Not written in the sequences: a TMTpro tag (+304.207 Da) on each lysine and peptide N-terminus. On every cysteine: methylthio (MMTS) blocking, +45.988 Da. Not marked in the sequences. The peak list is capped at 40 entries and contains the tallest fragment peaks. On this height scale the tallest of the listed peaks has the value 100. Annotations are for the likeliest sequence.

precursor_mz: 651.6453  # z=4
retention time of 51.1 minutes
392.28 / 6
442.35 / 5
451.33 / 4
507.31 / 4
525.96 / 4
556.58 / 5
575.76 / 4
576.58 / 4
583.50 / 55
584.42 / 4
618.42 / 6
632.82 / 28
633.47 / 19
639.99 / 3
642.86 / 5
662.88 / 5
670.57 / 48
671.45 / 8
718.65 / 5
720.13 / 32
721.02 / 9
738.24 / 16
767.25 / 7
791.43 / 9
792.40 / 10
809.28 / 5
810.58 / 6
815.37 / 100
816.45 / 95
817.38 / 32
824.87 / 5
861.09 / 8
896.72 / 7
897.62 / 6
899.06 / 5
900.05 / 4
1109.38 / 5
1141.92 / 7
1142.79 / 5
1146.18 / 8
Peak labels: 451.33 is y1 +K, 442.35 is y2^2+ +K, 556.58 is y4^2+ +VE, 670.57 is y6^2+ +PM, 720.13 is y7^2+ +V, 392.28 is b1 +S, 618.42 is b3 +PE, 525.96 is b4^2+ +K, 583.50 is b5^2+ +D, 632.82 is b6^2+ +V, 861.09 is b10^2+, 738.24 is y11^3+ or b8-18^2+
Peptide: SPEKDVPMVEKK
Assignment confidence: almost certain, 99%
Chemical formula: C92[13C]28H203N19[15N]8O32S; Theoretical neutral mass: 2602.5510 Da; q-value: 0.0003; Protein's organism: Homo sapiens

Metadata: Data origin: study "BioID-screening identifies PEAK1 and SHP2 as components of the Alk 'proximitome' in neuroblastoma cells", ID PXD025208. The sample was sourced from Homo sapiens. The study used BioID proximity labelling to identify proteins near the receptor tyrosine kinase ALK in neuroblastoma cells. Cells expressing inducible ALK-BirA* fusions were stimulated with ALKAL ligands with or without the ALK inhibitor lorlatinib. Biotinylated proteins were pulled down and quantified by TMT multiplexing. Digestion protease: trypsin. Acquisition details: instrument Orbitrap Fusion Lumos, fragmentation CID. The fragment scans are low resolution (about ±0.5 m/z).